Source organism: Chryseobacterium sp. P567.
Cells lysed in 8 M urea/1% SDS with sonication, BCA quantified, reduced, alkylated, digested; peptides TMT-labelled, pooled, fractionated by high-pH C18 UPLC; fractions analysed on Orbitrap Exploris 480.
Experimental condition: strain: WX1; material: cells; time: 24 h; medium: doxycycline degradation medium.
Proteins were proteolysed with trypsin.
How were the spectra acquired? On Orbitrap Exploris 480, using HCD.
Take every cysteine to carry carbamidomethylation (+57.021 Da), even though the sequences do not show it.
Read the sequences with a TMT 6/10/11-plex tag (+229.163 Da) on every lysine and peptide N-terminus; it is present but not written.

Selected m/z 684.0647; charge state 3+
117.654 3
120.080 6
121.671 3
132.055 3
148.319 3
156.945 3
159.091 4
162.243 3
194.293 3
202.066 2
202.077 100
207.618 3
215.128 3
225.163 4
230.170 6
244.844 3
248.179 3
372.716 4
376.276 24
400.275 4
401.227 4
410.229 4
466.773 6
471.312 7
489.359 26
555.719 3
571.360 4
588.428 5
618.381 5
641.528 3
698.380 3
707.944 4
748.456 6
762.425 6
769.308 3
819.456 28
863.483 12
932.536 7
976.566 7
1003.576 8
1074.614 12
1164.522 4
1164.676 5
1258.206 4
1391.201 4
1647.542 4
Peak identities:
120.080  imm F
230.170  tag ion
376.276  y1+
400.275  b2+
471.312  b3+
489.359  y2+
588.428  y3+
618.381  b4+
748.456  y4+
819.456  b7+
863.483  y5+
932.536  b8+
976.566  y6+
1003.576  b9+
1074.614  b10+
Match: GLAFGSGLAAIDCVLK
Probability: 99%
Mods: only the fixed ones | Explained intensity: 44% | Bond coverage: 12 of 15 | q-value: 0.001